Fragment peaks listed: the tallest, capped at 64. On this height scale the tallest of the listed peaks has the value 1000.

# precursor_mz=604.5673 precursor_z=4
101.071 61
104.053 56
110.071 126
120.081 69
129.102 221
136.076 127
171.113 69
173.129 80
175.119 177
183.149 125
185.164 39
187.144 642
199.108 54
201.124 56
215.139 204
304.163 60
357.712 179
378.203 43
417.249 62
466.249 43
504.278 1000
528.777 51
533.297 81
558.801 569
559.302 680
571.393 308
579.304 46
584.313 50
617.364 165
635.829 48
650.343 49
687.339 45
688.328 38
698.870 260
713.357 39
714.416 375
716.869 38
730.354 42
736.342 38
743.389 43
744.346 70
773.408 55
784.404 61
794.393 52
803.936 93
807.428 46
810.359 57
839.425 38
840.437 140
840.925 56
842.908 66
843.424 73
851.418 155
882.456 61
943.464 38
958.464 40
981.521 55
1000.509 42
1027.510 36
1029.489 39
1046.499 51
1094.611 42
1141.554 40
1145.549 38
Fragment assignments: 175.119: y1 +R | 304.163: y2 +E | 417.249: y3 +L | 504.278: y4 +S | 617.364: y5 +I | 714.416: y6 +P | 357.712: y6^2+ | 1046.499: y9 +DCN | 215.139: b2 +TL | 378.203: b3 +Y | 730.354: b7 | 958.464: b9 +ID | 579.304: b11^2+ +KA | 794.393: b15^2+ | 851.418: b16^2+ +N | 842.908: b16-NH3^2+ | 187.144: a2 | 171.113: int GI | 173.129: int IS-CO | 201.124: int IS | 110.071: Imm-H | 136.076: Imm-Y
Putative peptide: TLYASHGIDKAIVDCNPISLER
ID confidence: confident
PTMs: none
Intensity explained: 48%
Backbone bonds with an ion: 13 of 21
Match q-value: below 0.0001
From protein: ROK family protein (Amuc_0097, B2ULP8)
Residues: 198-219
Precursor neutral mass: 2414.240 Da
Residues whose order the peaks leave open: T1-L2, A4-G7, I8-D9, K10-A11, I12-V13, D14-C15

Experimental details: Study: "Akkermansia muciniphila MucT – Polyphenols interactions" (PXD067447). Material from Akkermansia muciniphila ATCC BAA-835 was analysed. Sample details: strain: MucT (ATCC BAA-835); material: cells; medium: basal medium; treatment: vehicle control; time: 21 h. Cleaved with trypsin. The measurements used Orbitrap Exploris 480 as the mass spectrometer and HCD for fragmentation.